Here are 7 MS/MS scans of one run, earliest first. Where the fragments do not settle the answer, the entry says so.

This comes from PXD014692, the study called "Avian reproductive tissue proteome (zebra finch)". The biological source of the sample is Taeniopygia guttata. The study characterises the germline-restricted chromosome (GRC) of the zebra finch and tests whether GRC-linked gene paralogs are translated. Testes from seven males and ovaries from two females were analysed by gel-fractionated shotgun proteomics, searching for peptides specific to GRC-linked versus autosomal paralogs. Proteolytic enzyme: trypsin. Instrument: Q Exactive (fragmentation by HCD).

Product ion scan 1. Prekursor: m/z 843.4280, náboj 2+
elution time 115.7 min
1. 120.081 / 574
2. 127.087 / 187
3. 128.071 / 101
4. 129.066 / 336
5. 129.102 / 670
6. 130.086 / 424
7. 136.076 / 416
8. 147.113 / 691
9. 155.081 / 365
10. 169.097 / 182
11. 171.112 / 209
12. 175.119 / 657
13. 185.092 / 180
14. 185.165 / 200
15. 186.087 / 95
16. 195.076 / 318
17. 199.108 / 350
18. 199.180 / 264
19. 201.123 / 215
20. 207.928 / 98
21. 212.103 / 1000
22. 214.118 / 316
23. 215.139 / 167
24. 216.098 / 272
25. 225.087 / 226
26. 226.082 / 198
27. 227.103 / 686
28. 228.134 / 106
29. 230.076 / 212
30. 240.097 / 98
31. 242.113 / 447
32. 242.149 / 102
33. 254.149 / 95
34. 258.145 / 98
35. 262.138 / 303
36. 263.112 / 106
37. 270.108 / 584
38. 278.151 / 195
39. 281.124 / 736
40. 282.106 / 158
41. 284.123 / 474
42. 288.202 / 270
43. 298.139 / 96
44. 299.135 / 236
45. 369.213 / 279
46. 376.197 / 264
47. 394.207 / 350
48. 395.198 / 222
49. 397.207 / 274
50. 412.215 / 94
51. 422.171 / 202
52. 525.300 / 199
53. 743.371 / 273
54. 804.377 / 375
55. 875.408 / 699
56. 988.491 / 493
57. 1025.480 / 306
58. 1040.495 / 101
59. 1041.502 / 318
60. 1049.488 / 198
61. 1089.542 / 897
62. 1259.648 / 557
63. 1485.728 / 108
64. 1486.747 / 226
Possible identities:
* GAAPEGLTLAEEEELR isolated at M+1, 99%
Peak labels:
1. 120.081 / 574 <n/a>
2. 127.087 / 187 <n/a>
3. 128.071 / 101 <n/a>
4. 129.066 / 336 <b2>
5. 129.102 / 670 <n/a>
6. 130.086 / 424 <n/a>
7. 136.076 / 416 <n/a>
8. 147.113 / 691 <n/a>
9. 155.081 / 365 <n/a>
10. 169.097 / 182 <n/a>
11. 171.112 / 209 <n/a>
12. 175.119 / 657 <y1>
13. 185.092 / 180 <n/a>
14. 185.165 / 200 <n/a>
15. 186.087 / 95 <n/a>
16. 195.076 / 318 <n/a>
17. 199.108 / 350 <n/a>
18. 199.180 / 264 <n/a>
19. 201.123 / 215 <n/a>
20. 207.928 / 98 <n/a>
21. 212.103 / 1000 <n/a>
22. 214.118 / 316 <n/a>
23. 215.139 / 167 <n/a>
24. 216.098 / 272 <n/a>
25. 225.087 / 226 <n/a>
26. 226.082 / 198 <n/a>
27. 227.103 / 686 <n/a>
28. 228.134 / 106 <n/a>
29. 230.076 / 212 <n/a>
30. 240.097 / 98 <n/a>
31. 242.113 / 447 <n/a>
32. 242.149 / 102 <n/a>
33. 254.149 / 95 <n/a>
34. 258.145 / 98 <n/a>
35. 262.138 / 303 <n/a>
36. 263.112 / 106 <n/a>
37. 270.108 / 584 <n/a>
38. 278.151 / 195 <n/a>
39. 281.124 / 736 <n/a>
40. 282.106 / 158 <n/a>
41. 284.123 / 474 <PEG internal>
42. 288.202 / 270 <y2>
43. 298.139 / 96 <APE internal>
44. 299.135 / 236 <n/a>
45. 369.213 / 279 <n/a>
46. 376.197 / 264 <n/a>
47. 394.207 / 350 <n/a>
48. 395.198 / 222 <n/a>
49. 397.207 / 274 <PEGL internal>
50. 412.215 / 94 <n/a>
51. 422.171 / 202 <n/a>
52. 525.300 / 199 <n/a>
53. 743.371 / 273 <y13++>
54. 804.377 / 375 <y6>
55. 875.408 / 699 <y7>
56. 988.491 / 493 <y8>
57. 1025.480 / 306 <n/a>
58. 1040.495 / 101 <n/a>
59. 1041.502 / 318 <n/a>
60. 1049.488 / 198 <n/a>
61. 1089.542 / 897 <y9>
62. 1259.648 / 557 <y11>
63. 1485.728 / 108 <y13>
64. 1486.747 / 226 <n/a>

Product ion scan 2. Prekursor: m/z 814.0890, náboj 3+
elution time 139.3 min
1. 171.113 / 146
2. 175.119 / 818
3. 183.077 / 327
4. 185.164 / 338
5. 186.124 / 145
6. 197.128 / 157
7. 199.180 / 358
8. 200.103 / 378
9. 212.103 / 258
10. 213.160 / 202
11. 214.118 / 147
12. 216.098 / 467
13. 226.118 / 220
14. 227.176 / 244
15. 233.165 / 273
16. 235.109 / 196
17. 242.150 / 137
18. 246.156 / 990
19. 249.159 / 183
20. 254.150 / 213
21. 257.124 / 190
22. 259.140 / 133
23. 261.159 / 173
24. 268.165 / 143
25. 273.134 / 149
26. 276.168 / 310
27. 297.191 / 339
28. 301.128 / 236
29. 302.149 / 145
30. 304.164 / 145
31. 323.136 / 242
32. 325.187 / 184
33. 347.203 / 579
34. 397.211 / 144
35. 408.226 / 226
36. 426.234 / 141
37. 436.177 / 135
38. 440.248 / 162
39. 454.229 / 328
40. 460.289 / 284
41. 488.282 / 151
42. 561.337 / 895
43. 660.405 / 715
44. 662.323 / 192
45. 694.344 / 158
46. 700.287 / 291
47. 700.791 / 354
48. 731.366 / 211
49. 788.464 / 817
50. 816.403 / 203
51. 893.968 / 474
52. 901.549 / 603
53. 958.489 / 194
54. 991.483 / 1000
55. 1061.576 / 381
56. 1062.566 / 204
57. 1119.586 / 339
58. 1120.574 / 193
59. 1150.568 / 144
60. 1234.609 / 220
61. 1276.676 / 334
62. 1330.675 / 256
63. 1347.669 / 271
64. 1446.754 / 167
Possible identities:
* AQGPGLEPSGVVLDKPAEFSVDAR isolated at M+1, 99%
Peak labels:
1. 171.113 / 146 <n/a>
2. 175.119 / 818 <y1>
3. 183.077 / 327 <b2-NH3>
4. 185.164 / 338 <n/a>
5. 186.124 / 145 <n/a>
6. 197.128 / 157 <n/a>
7. 199.180 / 358 <n/a>
8. 200.103 / 378 <b2>
9. 212.103 / 258 <GPG internal>
10. 213.160 / 202 <n/a>
11. 214.118 / 147 <n/a>
12. 216.098 / 467 <n/a>
13. 226.118 / 220 <n/a>
14. 227.176 / 244 <n/a>
15. 233.165 / 273 <n/a>
16. 235.109 / 196 <n/a>
17. 242.150 / 137 <n/a>
18. 246.156 / 990 <y2>
19. 249.159 / 183 <n/a>
20. 254.150 / 213 <n/a>
21. 257.124 / 190 <b3>
22. 259.140 / 133 <n/a>
23. 261.159 / 173 <n/a>
24. 268.165 / 143 <PGL internal>
25. 273.134 / 149 <n/a>
26. 276.168 / 310 <n/a>
27. 297.191 / 339 <KPA internal>
28. 301.128 / 236 <n/a>
29. 302.149 / 145 <n/a>
30. 304.164 / 145 <n/a>
31. 323.136 / 242 <n/a>
32. 325.187 / 184 <GPGL internal>
33. 347.203 / 579 <n/a>
34. 397.211 / 144 <PGLE internal>
35. 408.226 / 226 <n/a>
36. 426.234 / 141 <KPAE internal>
37. 436.177 / 135 <n/a>
38. 440.248 / 162 <PSGVV internal>
39. 454.229 / 328 <n/a>
40. 460.289 / 284 <n/a>
41. 488.282 / 151 <n/a>
42. 561.337 / 895 <n/a>
43. 660.405 / 715 <n/a>
44. 662.323 / 192 <n/a>
45. 694.344 / 158 <y6>
46. 700.287 / 291 <n/a>
47. 700.791 / 354 <n/a>
48. 731.366 / 211 <n/a>
49. 788.464 / 817 <n/a>
50. 816.403 / 203 <n/a>
51. 893.968 / 474 <y17++>
52. 901.549 / 603 <n/a>
53. 958.489 / 194 <y18++>
54. 991.483 / 1000 <y9>
55. 1061.576 / 381 <n/a>
56. 1062.566 / 204 <n/a>
57. 1119.586 / 339 <y10>
58. 1120.574 / 193 <y22++>
59. 1150.568 / 144 <n/a>
60. 1234.609 / 220 <y11>
61. 1276.676 / 334 <n/a>
62. 1330.675 / 256 <y12-NH3>
63. 1347.669 / 271 <y12>
64. 1446.754 / 167 <y13>

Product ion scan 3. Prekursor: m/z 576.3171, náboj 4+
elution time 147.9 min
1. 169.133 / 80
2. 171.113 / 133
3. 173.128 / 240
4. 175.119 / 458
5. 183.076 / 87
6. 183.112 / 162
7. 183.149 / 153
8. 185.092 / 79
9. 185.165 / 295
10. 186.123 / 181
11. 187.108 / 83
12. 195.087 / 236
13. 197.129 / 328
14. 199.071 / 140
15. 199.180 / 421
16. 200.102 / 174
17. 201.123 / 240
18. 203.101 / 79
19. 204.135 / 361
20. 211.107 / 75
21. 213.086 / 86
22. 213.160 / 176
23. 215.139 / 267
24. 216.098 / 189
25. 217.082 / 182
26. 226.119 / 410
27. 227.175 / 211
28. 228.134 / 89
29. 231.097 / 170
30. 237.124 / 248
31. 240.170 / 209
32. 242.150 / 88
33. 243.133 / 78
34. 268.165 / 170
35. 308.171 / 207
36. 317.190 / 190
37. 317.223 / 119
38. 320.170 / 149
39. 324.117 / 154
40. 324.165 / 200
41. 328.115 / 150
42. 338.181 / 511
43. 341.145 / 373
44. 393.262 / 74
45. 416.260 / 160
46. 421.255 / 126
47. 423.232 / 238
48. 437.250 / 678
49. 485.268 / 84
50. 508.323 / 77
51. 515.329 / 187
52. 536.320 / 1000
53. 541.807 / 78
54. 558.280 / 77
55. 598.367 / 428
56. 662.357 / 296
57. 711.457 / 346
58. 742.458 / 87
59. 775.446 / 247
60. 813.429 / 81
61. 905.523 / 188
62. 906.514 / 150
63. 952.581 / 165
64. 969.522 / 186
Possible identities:
* ISHVVPQDTELLGHLM[Oxidation]VVAAR isolated at M+1, 99%
Peak labels:
1. 169.133 / 80 <n/a>
2. 171.113 / 133 <n/a>
3. 173.128 / 240 <a2>
4. 175.119 / 458 <y1>
5. 183.076 / 87 <n/a>
6. 183.112 / 162 <b2-H2O>
7. 183.149 / 153 <n/a>
8. 185.092 / 79 <n/a>
9. 185.165 / 295 <n/a>
10. 186.123 / 181 <n/a>
11. 187.108 / 83 <n/a>
12. 195.087 / 236 <n/a>
13. 197.129 / 328 <n/a>
14. 199.071 / 140 <n/a>
15. 199.180 / 421 <n/a>
16. 200.102 / 174 <n/a>
17. 201.123 / 240 <b2>
18. 203.101 / 79 <n/a>
19. 204.135 / 361 <n/a>
20. 211.107 / 75 <n/a>
21. 213.086 / 86 <n/a>
22. 213.160 / 176 <n/a>
23. 215.139 / 267 <n/a>
24. 216.098 / 189 <n/a>
25. 217.082 / 182 <n/a>
26. 226.119 / 410 <n/a>
27. 227.175 / 211 <n/a>
28. 228.134 / 89 <n/a>
29. 231.097 / 170 <n/a>
30. 237.124 / 248 <n/a>
31. 240.170 / 209 <n/a>
32. 242.150 / 88 <VAA internal>
33. 243.133 / 78 <n/a>
34. 268.165 / 170 <n/a>
35. 308.171 / 207 <LGH internal>
36. 317.190 / 190 <y3>
37. 317.223 / 119 <n/a>
38. 320.170 / 149 <b3-H2O>
39. 324.117 / 154 <n/a>
40. 324.165 / 200 <SHV internal>
41. 328.115 / 150 <n/a>
42. 338.181 / 511 <b3>
43. 341.145 / 373 <PQD internal>
44. 393.262 / 74 <n/a>
45. 416.260 / 160 <y4>
46. 421.255 / 126 <LLGH internal>
47. 423.232 / 238 <SHVV internal>
48. 437.250 / 678 <b4>
49. 485.268 / 84 <y9++>
50. 508.323 / 77 <a5>
51. 515.329 / 187 <y5>
52. 536.320 / 1000 <b5>
53. 541.807 / 78 <y10++>
54. 558.280 / 77 <n/a>
55. 598.367 / 428 <y6-CH4SO>
56. 662.357 / 296 <y6>
57. 711.457 / 346 <n/a>
58. 742.458 / 87 <n/a>
59. 775.446 / 247 <y7>
60. 813.429 / 81 <n/a>
61. 905.523 / 188 <y9-CH4SO>
62. 906.514 / 150 <n/a>
63. 952.581 / 165 <n/a>
64. 969.522 / 186 <y9>

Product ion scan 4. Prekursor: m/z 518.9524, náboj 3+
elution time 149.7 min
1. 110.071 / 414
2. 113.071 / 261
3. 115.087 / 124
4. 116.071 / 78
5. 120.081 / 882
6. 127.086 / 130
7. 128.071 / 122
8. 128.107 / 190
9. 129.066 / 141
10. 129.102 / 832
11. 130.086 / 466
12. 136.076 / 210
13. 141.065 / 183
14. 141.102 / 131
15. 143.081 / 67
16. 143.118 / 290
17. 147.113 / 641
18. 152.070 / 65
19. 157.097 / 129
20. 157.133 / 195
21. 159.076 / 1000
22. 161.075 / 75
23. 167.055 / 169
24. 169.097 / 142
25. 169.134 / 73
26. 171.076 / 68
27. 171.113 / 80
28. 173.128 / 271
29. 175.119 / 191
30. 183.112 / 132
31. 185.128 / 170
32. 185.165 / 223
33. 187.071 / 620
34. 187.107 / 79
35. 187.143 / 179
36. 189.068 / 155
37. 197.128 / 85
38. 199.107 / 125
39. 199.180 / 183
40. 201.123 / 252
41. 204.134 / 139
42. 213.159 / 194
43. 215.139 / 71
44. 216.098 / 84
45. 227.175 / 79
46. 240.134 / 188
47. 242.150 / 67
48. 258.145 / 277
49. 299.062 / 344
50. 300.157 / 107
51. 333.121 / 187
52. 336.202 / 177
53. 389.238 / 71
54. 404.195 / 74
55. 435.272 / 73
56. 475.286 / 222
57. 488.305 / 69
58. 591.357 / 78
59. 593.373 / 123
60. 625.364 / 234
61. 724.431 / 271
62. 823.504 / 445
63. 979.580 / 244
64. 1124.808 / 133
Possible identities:
* DAISGMGVVVHVIEK isolated at M+1, 99%
Peak labels:
1. 110.071 / 414 <H immonium>
2. 113.071 / 261 <n/a>
3. 115.087 / 124 <n/a>
4. 116.071 / 78 <n/a>
5. 120.081 / 882 <n/a>
6. 127.086 / 130 <n/a>
7. 128.071 / 122 <n/a>
8. 128.107 / 190 <n/a>
9. 129.066 / 141 <n/a>
10. 129.102 / 832 <y1-H2O>
11. 130.086 / 466 <y1-NH3>
12. 136.076 / 210 <n/a>
13. 141.065 / 183 <n/a>
14. 141.102 / 131 <n/a>
15. 143.081 / 67 <n/a>
16. 143.118 / 290 <n/a>
17. 147.113 / 641 <y1>
18. 152.070 / 65 <n/a>
19. 157.097 / 129 <n/a>
20. 157.133 / 195 <n/a>
21. 159.076 / 1000 <a2>
22. 161.075 / 75 <n/a>
23. 167.055 / 169 <n/a>
24. 169.097 / 142 <n/a>
25. 169.134 / 73 <n/a>
26. 171.076 / 68 <n/a>
27. 171.113 / 80 <n/a>
28. 173.128 / 271 <n/a>
29. 175.119 / 191 <n/a>
30. 183.112 / 132 <n/a>
31. 185.128 / 170 <n/a>
32. 185.165 / 223 <n/a>
33. 187.071 / 620 <b2>
34. 187.107 / 79 <n/a>
35. 187.143 / 179 <n/a>
36. 189.068 / 155 <n/a>
37. 197.128 / 85 <n/a>
38. 199.107 / 125 <n/a>
39. 199.180 / 183 <n/a>
40. 201.123 / 252 <n/a>
41. 204.134 / 139 <n/a>
42. 213.159 / 194 <n/a>
43. 215.139 / 71 <n/a>
44. 216.098 / 84 <n/a>
45. 227.175 / 79 <n/a>
46. 240.134 / 188 <n/a>
47. 242.150 / 67 <n/a>
48. 258.145 / 277 <y2-H2O>
49. 299.062 / 344 <n/a>
50. 300.157 / 107 <b3>
51. 333.121 / 187 <SGMG internal>
52. 336.202 / 177 <VVH internal>
53. 389.238 / 71 <y3>
54. 404.195 / 74 <n/a>
55. 435.272 / 73 <VVVH internal>
56. 475.286 / 222 <n/a>
57. 488.305 / 69 <y4>
58. 591.357 / 78 <n/a>
59. 593.373 / 123 <n/a>
60. 625.364 / 234 <y5>
61. 724.431 / 271 <y6>
62. 823.504 / 445 <y7>
63. 979.580 / 244 <y9>
64. 1124.808 / 133 <n/a>

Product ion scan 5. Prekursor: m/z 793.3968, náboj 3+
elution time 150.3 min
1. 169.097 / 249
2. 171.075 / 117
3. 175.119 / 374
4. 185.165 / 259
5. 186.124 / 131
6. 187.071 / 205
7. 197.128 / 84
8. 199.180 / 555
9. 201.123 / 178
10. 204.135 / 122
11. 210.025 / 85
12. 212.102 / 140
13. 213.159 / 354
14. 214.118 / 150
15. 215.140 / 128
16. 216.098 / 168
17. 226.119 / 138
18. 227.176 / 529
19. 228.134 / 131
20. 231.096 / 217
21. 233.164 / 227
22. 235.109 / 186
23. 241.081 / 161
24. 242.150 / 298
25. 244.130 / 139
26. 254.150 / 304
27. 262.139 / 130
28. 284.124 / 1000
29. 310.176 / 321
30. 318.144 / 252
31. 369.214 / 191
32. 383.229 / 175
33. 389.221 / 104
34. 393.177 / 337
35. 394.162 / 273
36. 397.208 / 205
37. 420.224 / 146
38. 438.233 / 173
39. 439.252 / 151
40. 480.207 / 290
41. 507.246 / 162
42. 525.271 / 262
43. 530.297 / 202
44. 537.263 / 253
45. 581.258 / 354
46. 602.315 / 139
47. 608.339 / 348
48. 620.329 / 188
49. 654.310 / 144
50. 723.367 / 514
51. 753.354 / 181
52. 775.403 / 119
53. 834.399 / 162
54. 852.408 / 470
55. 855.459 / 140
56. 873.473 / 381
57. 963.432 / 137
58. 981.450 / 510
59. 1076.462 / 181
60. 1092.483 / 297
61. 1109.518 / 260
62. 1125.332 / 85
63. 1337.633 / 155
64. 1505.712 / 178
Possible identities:
* LLTEYPGVPADIQEEN[Deamidated]GIQYK, 99%
Peak labels:
1. 169.097 / 249 <n/a>
2. 171.075 / 117 <n/a>
3. 175.119 / 374 <n/a>
4. 185.165 / 259 <n/a>
5. 186.124 / 131 <n/a>
6. 187.071 / 205 <n/a>
7. 197.128 / 84 <n/a>
8. 199.180 / 555 <a2>
9. 201.123 / 178 <n/a>
10. 204.135 / 122 <n/a>
11. 210.025 / 85 <n/a>
12. 212.102 / 140 <n/a>
13. 213.159 / 354 <n/a>
14. 214.118 / 150 <n/a>
15. 215.140 / 128 <n/a>
16. 216.098 / 168 <n/a>
17. 226.119 / 138 <n/a>
18. 227.176 / 529 <b2>
19. 228.134 / 131 <n/a>
20. 231.096 / 217 <n/a>
21. 233.164 / 227 <n/a>
22. 235.109 / 186 <n/a>
23. 241.081 / 161 <n/a>
24. 242.150 / 298 <n/a>
25. 244.130 / 139 <n/a>
26. 254.150 / 304 <PGV internal>
27. 262.139 / 130 <n/a>
28. 284.124 / 1000 <PAD internal>
29. 310.176 / 321 <y2>
30. 318.144 / 252 <YPG internal>
31. 369.214 / 191 <n/a>
32. 383.229 / 175 <n/a>
33. 389.221 / 104 <n/a>
34. 393.177 / 337 <n/a>
35. 394.162 / 273 <TEY internal>
36. 397.208 / 205 <PADI internal>
37. 420.224 / 146 <y3-H2O>
38. 438.233 / 173 <y3>
39. 439.252 / 151 <b4-H2O>
40. 480.207 / 290 <n/a>
41. 507.246 / 162 <LTEY internal>
42. 525.271 / 262 <PADIQ internal>
43. 530.297 / 202 <n/a>
44. 537.263 / 253 <PGVPAD internal>
45. 581.258 / 354 <n/a>
46. 602.315 / 139 <b5-H2O>
47. 608.339 / 348 <y5>
48. 620.329 / 188 <b5>
49. 654.310 / 144 <PADIQE internal>
50. 723.367 / 514 <y6>
51. 753.354 / 181 <y13++>
52. 775.403 / 119 <n/a>
53. 834.399 / 162 <y7-H2O>
54. 852.408 / 470 <y7>
55. 855.459 / 140 <b8-H2O>
56. 873.473 / 381 <b8>
57. 963.432 / 137 <y8-H2O>
58. 981.450 / 510 <y8>
59. 1076.462 / 181 <n/a>
60. 1092.483 / 297 <y9-NH3>
61. 1109.518 / 260 <y9>
62. 1125.332 / 85 <n/a>
63. 1337.633 / 155 <y11>
64. 1505.712 / 178 <y13>

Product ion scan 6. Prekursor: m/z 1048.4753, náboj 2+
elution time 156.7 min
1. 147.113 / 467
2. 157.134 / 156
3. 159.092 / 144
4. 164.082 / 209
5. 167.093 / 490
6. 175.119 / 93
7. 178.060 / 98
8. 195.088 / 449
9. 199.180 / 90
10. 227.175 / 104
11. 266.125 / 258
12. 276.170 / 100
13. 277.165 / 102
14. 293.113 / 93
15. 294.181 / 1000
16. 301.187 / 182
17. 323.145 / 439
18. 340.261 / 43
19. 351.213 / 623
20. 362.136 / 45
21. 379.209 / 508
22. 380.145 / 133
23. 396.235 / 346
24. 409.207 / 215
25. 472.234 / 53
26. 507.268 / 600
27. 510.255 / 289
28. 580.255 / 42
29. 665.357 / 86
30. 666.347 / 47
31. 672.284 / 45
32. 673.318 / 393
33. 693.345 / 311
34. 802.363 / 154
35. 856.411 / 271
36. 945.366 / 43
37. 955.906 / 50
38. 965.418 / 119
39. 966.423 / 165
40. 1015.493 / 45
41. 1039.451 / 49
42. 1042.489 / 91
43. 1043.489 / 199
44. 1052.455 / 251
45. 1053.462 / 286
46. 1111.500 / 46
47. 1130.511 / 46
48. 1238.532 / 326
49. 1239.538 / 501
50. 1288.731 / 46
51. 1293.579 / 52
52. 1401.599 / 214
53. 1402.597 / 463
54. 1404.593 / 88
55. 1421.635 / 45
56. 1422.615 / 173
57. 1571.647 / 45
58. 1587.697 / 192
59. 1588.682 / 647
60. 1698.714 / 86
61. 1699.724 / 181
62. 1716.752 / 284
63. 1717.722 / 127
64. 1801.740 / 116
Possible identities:
* AIGHQWYWSYEYTDFK isolated at M+2, 99%
Peak labels:
1. 147.113 / 467 <y1>
2. 157.134 / 156 <a2>
3. 159.092 / 144 <W immonium>
4. 164.082 / 209 <n/a>
5. 167.093 / 490 <GH-CO internal>
6. 175.119 / 93 <n/a>
7. 178.060 / 98 <n/a>
8. 195.088 / 449 <GH internal>
9. 199.180 / 90 <n/a>
10. 227.175 / 104 <n/a>
11. 266.125 / 258 <HQ internal>
12. 276.170 / 100 <y2-H2O>
13. 277.165 / 102 <n/a>
14. 293.113 / 93 <YE internal>
15. 294.181 / 1000 <y2>
16. 301.187 / 182 <n/a>
17. 323.145 / 439 <GHQ internal>
18. 340.261 / 43 <n/a>
19. 351.213 / 623 <a4>
20. 362.136 / 45 <SYE-H2O internal>
21. 379.209 / 508 <b4>
22. 380.145 / 133 <SYE internal>
23. 396.235 / 346 <n/a>
24. 409.207 / 215 <y3>
25. 472.234 / 53 <n/a>
26. 507.268 / 600 <b5>
27. 510.255 / 289 <y4>
28. 580.255 / 42 <n/a>
29. 665.357 / 86 <n/a>
30. 666.347 / 47 <n/a>
31. 672.284 / 45 <n/a>
32. 673.318 / 393 <y5>
33. 693.345 / 311 <b6>
34. 802.363 / 154 <y6>
35. 856.411 / 271 <b7>
36. 945.366 / 43 <n/a>
37. 955.906 / 50 <n/a>
38. 965.418 / 119 <y7>
39. 966.423 / 165 <y7 iso1>
40. 1015.493 / 45 <n/a>
41. 1039.451 / 49 <n/a>
42. 1042.489 / 91 <b8>
43. 1043.489 / 199 <b8 iso1>
44. 1052.455 / 251 <y8>
45. 1053.462 / 286 <y8 iso1>
46. 1111.500 / 46 <b9-H2O>
47. 1130.511 / 46 <n/a>
48. 1238.532 / 326 <y9>
49. 1239.538 / 501 <y9 iso1>
50. 1288.731 / 46 <n/a>
51. 1293.579 / 52 <n/a>
52. 1401.599 / 214 <y10>
53. 1402.597 / 463 <y10 iso1>
54. 1404.593 / 88 <b11-NH3>
55. 1421.635 / 45 <b11>
56. 1422.615 / 173 <n/a>
57. 1571.647 / 45 <n/a>
58. 1587.697 / 192 <y11>
59. 1588.682 / 647 <n/a>
60. 1698.714 / 86 <y12-NH3>
61. 1699.724 / 181 <y12-NH3 iso1>
62. 1716.752 / 284 <n/a>
63. 1717.722 / 127 <n/a>
64. 1801.740 / 116 <n/a>

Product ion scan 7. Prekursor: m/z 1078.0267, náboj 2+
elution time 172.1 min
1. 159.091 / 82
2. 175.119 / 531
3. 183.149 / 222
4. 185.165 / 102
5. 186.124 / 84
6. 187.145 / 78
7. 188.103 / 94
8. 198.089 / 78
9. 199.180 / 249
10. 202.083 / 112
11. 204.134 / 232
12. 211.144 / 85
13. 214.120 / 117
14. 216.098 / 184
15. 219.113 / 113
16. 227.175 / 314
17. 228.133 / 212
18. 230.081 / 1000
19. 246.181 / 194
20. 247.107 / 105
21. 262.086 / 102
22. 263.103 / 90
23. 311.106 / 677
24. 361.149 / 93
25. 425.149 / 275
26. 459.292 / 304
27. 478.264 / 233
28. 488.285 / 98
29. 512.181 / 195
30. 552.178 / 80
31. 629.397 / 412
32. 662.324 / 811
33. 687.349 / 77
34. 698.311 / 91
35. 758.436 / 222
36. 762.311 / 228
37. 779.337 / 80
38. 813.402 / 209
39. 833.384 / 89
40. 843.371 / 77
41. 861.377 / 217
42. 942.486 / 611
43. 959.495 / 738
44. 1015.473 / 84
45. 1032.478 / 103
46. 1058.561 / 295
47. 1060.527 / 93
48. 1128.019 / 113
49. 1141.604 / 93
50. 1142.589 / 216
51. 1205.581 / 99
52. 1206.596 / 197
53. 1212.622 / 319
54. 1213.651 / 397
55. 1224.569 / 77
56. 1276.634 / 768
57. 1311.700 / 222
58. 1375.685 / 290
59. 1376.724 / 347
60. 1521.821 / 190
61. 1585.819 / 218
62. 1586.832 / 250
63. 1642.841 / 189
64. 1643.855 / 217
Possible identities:
* YM[Oxidation]NSGPIVAM[Dioxidation]VWEGLNVVK, 65%
* YM[Oxidation]NSGPIVAMVW[Dioxidation]EGLNVVK, 25%
The peaks do not settle the modification site.
Peak labels for the first candidate:
1. 159.091 / 82 <W immonium>
2. 175.119 / 531 <n/a>
3. 183.149 / 222 <n/a>
4. 185.165 / 102 <n/a>
5. 186.124 / 84 <n/a>
6. 187.145 / 78 <n/a>
7. 188.103 / 94 <n/a>
8. 198.089 / 78 <n/a>
9. 199.180 / 249 <n/a>
10. 202.083 / 112 <n/a>
11. 204.134 / 232 <n/a>
12. 211.144 / 85 <n/a>
13. 214.120 / 117 <n/a>
14. 216.098 / 184 <n/a>
15. 219.113 / 113 <n/a>
16. 227.175 / 314 <n/a>
17. 228.133 / 212 <n/a>
18. 230.081 / 1000 <n/a>
19. 246.181 / 194 <y2>
20. 247.107 / 105 <b2-CH4SO>
21. 262.086 / 102 <n/a>
22. 263.103 / 90 <n/a>
23. 311.106 / 677 <b2>
24. 361.149 / 93 <b3-CH4SO>
25. 425.149 / 275 <b3>
26. 459.292 / 304 <y4>
27. 478.264 / 233 <n/a>
28. 488.285 / 98 <n/a>
29. 512.181 / 195 <b4>
30. 552.178 / 80 <b5-NH3>
31. 629.397 / 412 <y6>
32. 662.324 / 811 <n/a>
33. 687.349 / 77 <n/a>
34. 698.311 / 91 <n/a>
35. 758.436 / 222 <y7>
36. 762.311 / 228 <b7-NH3>
37. 779.337 / 80 <b7>
38. 813.402 / 209 <n/a>
39. 833.384 / 89 <n/a>
40. 843.371 / 77 <n/a>
41. 861.377 / 217 <b8-NH3>
42. 942.486 / 611 <n/a>
43. 959.495 / 738 <n/a>
44. 1015.473 / 84 <n/a>
45. 1032.478 / 103 <n/a>
46. 1058.561 / 295 <n/a>
47. 1060.527 / 93 <n/a>
48. 1128.019 / 113 <n/a>
49. 1141.604 / 93 <n/a>
50. 1142.589 / 216 <n/a>
51. 1205.581 / 99 <n/a>
52. 1206.596 / 197 <n/a>
53. 1212.622 / 319 <n/a>
54. 1213.651 / 397 <n/a>
55. 1224.569 / 77 <n/a>
56. 1276.634 / 768 <n/a>
57. 1311.700 / 222 <n/a>
58. 1375.685 / 290 <n/a>
59. 1376.724 / 347 <y12>
60. 1521.821 / 190 <n/a>
61. 1585.819 / 218 <n/a>
62. 1586.832 / 250 <n/a>
63. 1642.841 / 189 <n/a>
64. 1643.855 / 217 <y15>